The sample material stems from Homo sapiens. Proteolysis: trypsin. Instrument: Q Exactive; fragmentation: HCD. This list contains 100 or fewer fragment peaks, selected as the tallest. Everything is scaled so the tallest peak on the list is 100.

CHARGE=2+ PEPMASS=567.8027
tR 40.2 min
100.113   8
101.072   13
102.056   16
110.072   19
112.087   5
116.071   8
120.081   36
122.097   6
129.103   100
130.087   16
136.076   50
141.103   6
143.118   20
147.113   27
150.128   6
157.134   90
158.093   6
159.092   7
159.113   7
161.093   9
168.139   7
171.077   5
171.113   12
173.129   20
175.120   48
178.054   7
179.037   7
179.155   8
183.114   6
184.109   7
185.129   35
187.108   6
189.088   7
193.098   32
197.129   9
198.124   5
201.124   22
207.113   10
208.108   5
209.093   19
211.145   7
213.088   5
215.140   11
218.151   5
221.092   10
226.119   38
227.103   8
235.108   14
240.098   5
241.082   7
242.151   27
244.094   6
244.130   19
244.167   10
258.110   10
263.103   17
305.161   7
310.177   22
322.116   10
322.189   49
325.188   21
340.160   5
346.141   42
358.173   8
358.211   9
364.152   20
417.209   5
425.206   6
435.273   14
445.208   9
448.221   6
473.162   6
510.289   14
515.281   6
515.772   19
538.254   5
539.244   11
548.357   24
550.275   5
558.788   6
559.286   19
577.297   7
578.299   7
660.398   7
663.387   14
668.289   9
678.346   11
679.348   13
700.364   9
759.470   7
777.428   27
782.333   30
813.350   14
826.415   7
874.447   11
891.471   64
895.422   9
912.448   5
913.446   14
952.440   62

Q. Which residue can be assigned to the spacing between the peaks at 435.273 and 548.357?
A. Subtraction gives 113.084, which matches the residue mass of leucine or isoleucine (L/I) (113.084).

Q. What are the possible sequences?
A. {"DKNNDLLFR": "very high"}

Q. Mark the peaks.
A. 891.471 y7, 322.189 y2, 175.120 y1, 226.119 b2-18, 120.081 immonium F, 777.428 y6, 548.357 y4, 244.130 b2, 559.286 prec-17^2, 663.387 y5, 435.273 y3, 510.289 y8^2, 874.447 y7-17, 358.173 b3, 227.103 b2-17, 305.161 y2-17, 158.093 y1-17, 340.160 b3-18, 112.087 immonium R-17

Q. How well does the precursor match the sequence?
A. The theoretical m/z is 567.7987, which gives an error of +7.0 ppm.

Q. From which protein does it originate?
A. Unconventional myosin-Ia (MYO1A, Q9UBC5), residues 521 to 529; the same sequence is also encoded elsewhere (other genes: 1).

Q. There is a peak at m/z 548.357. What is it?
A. The ion y4 gives the peak at m/z 548.357; it corresponds to the last 4 residues (LLFR), charge 1+.